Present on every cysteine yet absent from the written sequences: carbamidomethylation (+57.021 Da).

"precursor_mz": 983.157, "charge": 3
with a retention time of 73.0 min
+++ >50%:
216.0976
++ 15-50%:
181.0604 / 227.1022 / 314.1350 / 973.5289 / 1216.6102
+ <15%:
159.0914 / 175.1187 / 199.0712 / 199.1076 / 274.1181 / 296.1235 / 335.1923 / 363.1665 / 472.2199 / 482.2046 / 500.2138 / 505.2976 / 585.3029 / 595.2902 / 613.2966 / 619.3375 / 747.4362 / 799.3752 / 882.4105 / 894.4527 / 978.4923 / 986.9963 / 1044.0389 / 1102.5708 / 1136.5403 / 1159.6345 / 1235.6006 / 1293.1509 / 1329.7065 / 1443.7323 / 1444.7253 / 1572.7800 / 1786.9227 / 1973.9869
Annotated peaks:
335.1923 y3 +STK
505.2976 y5 +GI
619.3375 y6 +N
747.4362 y7 +K
973.5289 y9 +PE
1102.5708 y10 +E
1216.6102 y11 +N
1329.7065 y12 +L
1443.7323 y13 +N
1572.7800 y14 +E
1786.9227 y16 +TI
986.9963 y17^2+ +W
1293.1509 y22^2+
216.0976 b2 +SQ
363.1665 b3 +F
159.0914 y3-H2O^2+
978.4923 y17-NH3^2+
1235.6006 y21-H2O^2+
199.0712 b2-NH3
199.1076 PE-CO internal
227.1022 PE internal
274.1181 SW internal
296.1235 PES-H2O internal
314.1350 PES internal
500.2138 PESW internal
613.2966 PESWL internal
799.3752 PESWLW internal
1444.7253 y13 13C
Best hit: SQFPESWLWTIENLNEPEKNGISTK
Match confidence: 99%
Modified residues: none
Elemental formula: C133H199N33O43
Intensity explained: 78%
Bond coverage: 14 of 24
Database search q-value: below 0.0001
Source protein: Complement C3 (C3, A0A6J2C6Z1)
Protein's organism: Zalophus californianus
Precursor neutral mass: 2946.449 Da
Order not fixed by the main ion series: S1-Q2, P4-L8, T10-I11, P17-E18, G21-I22, S23-K25

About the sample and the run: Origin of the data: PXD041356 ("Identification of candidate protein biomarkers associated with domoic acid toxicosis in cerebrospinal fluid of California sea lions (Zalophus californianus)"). The biological source of the sample is Zalophus californianus. Recorded for this sample: material: cerebrospinal fluid; setting: stranded animals in rehabilitation, collected post-mortem. Cleaved with trypsin. Instrument used: Orbitrap Fusion Lumos.